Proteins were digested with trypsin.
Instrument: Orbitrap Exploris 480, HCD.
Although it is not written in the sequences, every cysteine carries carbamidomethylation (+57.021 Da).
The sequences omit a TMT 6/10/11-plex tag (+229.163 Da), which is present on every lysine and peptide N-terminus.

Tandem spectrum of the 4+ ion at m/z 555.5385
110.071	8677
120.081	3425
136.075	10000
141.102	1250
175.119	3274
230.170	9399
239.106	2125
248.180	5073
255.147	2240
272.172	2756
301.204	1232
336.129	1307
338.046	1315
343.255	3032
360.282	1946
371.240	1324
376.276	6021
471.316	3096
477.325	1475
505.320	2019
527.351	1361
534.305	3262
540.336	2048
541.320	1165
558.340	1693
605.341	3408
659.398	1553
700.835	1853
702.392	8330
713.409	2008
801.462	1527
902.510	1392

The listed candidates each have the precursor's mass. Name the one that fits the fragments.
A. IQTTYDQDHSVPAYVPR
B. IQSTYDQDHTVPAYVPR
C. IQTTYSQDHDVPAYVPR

(B)
The number of matched b and y ions is 9 for A, 12 for B and 9 for C.

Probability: 0.99
Fragment ions:
* 110.07 = imm(H)
* 136.08 = imm(Y)
* 175.12 = y1
* 230.17 = whole tag
* 255.15 = y2-NH3
* 272.17 = y2
* 343.26 = b1
* 371.24 = y3
* 471.32 = b2
* 534.31 = y4
* 540.34 = b3-H2O
* 541.32 = b3-NH3
* 558.34 = b3
* 605.34 = y5
* 659.40 = b4
* 700.84 = b10-H2O++
* 702.39 = y6
* 801.46 = y7
* 902.51 = y8